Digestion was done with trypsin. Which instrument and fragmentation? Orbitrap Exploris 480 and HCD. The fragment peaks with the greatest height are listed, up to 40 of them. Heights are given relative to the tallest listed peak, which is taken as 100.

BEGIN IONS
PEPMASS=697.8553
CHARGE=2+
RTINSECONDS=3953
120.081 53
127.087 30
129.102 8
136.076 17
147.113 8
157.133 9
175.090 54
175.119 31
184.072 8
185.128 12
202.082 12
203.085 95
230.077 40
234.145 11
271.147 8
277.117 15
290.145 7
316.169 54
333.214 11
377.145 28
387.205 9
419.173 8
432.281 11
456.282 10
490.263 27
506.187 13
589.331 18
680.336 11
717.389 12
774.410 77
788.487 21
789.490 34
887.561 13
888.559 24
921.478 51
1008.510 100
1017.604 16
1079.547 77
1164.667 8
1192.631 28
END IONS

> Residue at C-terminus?
Arginine (R).

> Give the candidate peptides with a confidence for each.
AMLASFGQVSIDR 0.99

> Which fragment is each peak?
120.08,imm F
157.13,int. LA-28
175.09,a2
175.12,y1
185.13,int. LA
203.09,b2
290.15,y2
316.17,b3
387.21,b4
490.26,y4
589.33,y5
717.39,y6
774.41,y7
921.48,y8
1008.51,y9
1079.55,y10
1192.63,y11
Further peaks fit a co-eluting peptide: NDFEVGSIVVVSK/2 at m/z 696.87, with y1 147.11, b2 230.08, y2 234.15, y3 333.21, b3 377.15, y4 432.28, b4 506.19, y8 788.49, y9 887.56